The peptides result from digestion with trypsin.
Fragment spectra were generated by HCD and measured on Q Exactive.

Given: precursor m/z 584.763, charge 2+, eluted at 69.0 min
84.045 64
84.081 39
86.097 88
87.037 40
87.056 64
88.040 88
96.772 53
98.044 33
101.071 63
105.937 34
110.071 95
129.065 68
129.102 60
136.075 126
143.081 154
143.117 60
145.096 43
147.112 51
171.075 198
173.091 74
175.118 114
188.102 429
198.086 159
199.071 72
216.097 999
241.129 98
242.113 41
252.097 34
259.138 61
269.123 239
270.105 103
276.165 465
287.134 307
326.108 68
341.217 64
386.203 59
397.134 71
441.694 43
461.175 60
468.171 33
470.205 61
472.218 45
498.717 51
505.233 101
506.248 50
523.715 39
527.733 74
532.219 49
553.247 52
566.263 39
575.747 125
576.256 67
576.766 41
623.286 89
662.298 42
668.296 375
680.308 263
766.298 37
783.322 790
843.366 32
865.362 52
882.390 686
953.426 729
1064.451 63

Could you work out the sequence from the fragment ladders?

The precursor, m/z 584.763 with charge state 2+, has neutral mass 1167.511 Da.

y ladder, read from the C-terminal end, beginning with water plus a proton (19.018):
y1 175.118: +156.100 = R
y2 276.165: +101.047 = T
y4 505.233: +229.068 = possibly D + N (order not shown)
y5 668.296: +163.063 = Y
y6 783.322: +115.026 = D
y7 882.390: +99.068 = V
y8 953.426: +71.036 = A
Difference between MH+ and the last y ion: 215.09 = possibly N + T, or Q + S (order not shown)

b ions read from the N-terminal end; the starting point is a proton (1.007):
b2 216.097: +215.090 = possibly N + T, or Q + S (order not shown)
b3 287.134: +71.037 = A
b4 386.203: +99.069 = V

What the steps support is [215.090 Da]AVDY[229.068 Da]TR; they leave the rest open.

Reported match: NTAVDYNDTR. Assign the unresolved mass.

215.090 Da is NT, whose residues add up to 215.091.
229.068 Da is ND, whose residues add up to 229.070.
The whole peptide comes to 1167.516 Da, against 1167.511 measured.

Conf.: almost certain
Fragment annotation: y1 at 175.12, y2 at 276.17, y4 at 505.23, y5 at 668.30, y6 at 783.32, y7 at 882.39, y7^2+ at 441.69, y8 at 953.43, b2 at 216.10, b3 at 287.13, b4 at 386.20, y6-NH3 at 766.30, y7-NH3 at 865.36, b2-H2O at 198.09, b2-NH3 at 199.07, b3-H2O at 269.12, b3-NH3 at 270.11, a1 at 87.06, a2 at 188.10, a3 at 259.14, TA-CO internal at 145.10, TA internal at 173.09, Imm-D at 88.04, Imm-Y at 136.08